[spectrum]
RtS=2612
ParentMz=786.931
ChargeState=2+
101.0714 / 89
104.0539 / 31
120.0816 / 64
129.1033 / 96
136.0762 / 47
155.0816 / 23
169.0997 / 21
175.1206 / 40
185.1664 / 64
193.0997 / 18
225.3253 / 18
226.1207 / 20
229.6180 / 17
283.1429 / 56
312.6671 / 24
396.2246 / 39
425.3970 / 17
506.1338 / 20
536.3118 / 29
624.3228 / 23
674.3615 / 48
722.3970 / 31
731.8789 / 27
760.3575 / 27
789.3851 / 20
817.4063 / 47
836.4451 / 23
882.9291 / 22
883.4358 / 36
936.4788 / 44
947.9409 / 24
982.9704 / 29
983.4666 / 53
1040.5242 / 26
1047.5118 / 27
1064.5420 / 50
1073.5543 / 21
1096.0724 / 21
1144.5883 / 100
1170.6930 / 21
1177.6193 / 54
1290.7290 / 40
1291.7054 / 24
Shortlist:
  GPQLLQDVWFLEK	99%
Modified residues: none
Calculated mass: 1571.8348 Da
Explained intensity: 41%
Backbone bonds with an ion: 7 of 12
From protein: Catalase (C3Y92_04790, A0A4P6HIF8)
Protein positions: 26-38
Observed mass: 1571.847 Da
Annotated peaks: 536.3118 = y4; 722.3970 = y5; 936.4788 = y7; 1064.5420 = y8; 1177.6193 = y9; 1290.7290 = y10; 155.0816 = b2; 283.1429 = b3; 396.2246 = b4; 129.1033 = y1-H2O; 1047.5118 = y8-NH3; 101.0714 = imm(Q); 120.0816 = imm(F)

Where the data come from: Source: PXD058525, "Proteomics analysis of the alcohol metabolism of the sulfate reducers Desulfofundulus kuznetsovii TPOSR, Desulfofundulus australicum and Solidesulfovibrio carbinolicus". Recorded for this sample: material: cells; genotype: wild type; treatment: electron donor: ethanol; dose: 20 mM; medium: sulfate basal medium with cobalt and vitamin B12; time: mid-exponential phase. Proteins were digested with trypsin. MS2 spectra: HCD, acquired on Orbitrap Exploris 480.